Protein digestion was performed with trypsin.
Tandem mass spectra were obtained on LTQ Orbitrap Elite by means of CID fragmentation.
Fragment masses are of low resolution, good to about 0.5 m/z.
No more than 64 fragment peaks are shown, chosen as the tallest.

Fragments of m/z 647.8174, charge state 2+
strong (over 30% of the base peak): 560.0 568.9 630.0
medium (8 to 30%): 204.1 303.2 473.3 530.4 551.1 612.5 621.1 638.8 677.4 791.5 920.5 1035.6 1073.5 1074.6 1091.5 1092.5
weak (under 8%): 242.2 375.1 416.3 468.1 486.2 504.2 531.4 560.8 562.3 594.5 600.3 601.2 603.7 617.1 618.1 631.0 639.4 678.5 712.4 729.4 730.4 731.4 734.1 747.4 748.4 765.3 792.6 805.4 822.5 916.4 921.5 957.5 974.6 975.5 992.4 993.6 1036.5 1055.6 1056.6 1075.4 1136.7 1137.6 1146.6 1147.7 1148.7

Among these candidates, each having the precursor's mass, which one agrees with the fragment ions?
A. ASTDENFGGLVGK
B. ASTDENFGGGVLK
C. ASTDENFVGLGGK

A
Matching b and y ions: 20 for A, 16 for B and 16 for C.

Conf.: 99%
Assigned peaks:
m/z 204.1: y2 +GK
m/z 303.2: y3 +V
m/z 416.3: y4 +L
m/z 473.3: y5 +G
m/z 530.4: y6 +G
m/z 677.4: y7 +F
m/z 791.5: y8 +N
m/z 920.5: y9 +E
m/z 1035.6: y10 +D
m/z 1136.7: y11 +T
m/z 568.9: y11++
m/z 612.5: y12++ +S
m/z 375.1: b4
m/z 504.2: b5 +E
m/z 765.3: b7 +NF
m/z 822.5: b8 +G
m/z 992.4: b10 +GL
m/z 1091.5: b11 +V
m/z 1148.7: b12 +G
m/z 560.0: y11-H2O++
m/z 242.2: b3-H2O
m/z 486.2: b5-H2O
m/z 600.3: b6-H2O
m/z 601.2: b6-NH3
m/z 747.4: b7-H2O
m/z 805.4: b8-NH3
m/z 974.6: b10-H2O
m/z 1073.5: b11-H2O
m/z 1074.6: b11-NH3
m/z 638.8: parent-H2O++
m/z 531.4: y6 isotope
m/z 678.5: y7 isotope
m/z 792.6: y8 isotope
m/z 921.5: y9 isotope
m/z 993.6: b10 isotope
m/z 1036.5: y10 isotope
m/z 1075.4: b11-NH3 isotope
m/z 1092.5: b11 isotope
m/z 1137.6: y11 isotope